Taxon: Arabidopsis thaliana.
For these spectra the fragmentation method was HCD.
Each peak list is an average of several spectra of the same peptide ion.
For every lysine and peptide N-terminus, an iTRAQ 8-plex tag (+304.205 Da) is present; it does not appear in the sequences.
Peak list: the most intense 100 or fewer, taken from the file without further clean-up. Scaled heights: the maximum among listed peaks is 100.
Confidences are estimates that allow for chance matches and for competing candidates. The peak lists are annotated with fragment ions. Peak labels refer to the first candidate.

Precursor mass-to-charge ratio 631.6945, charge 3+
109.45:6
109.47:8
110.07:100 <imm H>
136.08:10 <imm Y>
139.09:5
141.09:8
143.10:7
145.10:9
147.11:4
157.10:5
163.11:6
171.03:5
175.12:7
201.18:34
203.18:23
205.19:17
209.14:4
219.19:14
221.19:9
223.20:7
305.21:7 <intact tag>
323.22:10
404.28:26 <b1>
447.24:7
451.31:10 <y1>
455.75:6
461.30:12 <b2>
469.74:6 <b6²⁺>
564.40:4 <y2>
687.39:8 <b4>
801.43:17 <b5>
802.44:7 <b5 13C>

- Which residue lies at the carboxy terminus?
  Lysine, i.e. K.

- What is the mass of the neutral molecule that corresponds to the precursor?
  With 1.00728 as the proton mass, (m/z − 1.00728) × 3 = 1892.062 Da.

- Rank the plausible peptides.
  {"VGPENHVYELK": "firm"}

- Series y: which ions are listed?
  y1 and y2.